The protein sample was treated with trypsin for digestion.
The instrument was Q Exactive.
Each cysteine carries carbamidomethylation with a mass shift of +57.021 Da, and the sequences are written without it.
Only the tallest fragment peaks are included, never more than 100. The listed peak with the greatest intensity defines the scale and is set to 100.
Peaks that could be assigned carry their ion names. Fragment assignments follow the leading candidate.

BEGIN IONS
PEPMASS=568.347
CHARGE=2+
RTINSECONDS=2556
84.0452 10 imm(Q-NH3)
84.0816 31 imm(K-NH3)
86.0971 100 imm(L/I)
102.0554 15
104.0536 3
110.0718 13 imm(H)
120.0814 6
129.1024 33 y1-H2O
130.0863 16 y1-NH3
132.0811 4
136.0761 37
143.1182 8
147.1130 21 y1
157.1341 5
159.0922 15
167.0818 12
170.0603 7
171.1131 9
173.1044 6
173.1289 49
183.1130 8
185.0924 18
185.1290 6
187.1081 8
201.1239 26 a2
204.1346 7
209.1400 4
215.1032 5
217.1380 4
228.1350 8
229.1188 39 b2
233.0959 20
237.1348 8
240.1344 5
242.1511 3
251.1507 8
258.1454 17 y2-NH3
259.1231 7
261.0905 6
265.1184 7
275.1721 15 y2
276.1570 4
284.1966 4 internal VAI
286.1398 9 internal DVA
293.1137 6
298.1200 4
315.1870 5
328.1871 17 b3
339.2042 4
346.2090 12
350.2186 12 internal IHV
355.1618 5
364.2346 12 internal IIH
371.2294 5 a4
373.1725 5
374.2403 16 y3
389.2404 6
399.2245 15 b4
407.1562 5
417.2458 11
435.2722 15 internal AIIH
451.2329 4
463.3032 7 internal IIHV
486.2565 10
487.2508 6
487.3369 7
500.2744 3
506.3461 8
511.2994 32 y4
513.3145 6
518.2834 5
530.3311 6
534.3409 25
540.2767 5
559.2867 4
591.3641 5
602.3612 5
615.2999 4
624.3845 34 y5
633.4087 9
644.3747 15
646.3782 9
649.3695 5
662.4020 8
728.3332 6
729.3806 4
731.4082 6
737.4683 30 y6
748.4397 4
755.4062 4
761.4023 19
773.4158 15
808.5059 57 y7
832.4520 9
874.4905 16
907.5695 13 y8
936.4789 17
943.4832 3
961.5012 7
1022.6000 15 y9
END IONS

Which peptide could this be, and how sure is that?
LDVAIIHVQK
Chance of being right: 0.99
Other contenders: none close
Another precursor seems to contribute: SLYENLAAAGK (2+, m/z 568.80): y2 204.1346, y4 346.2090, y5 417.2458, y6 530.3311, y7 644.3747, y8 773.4158, y9 936.4789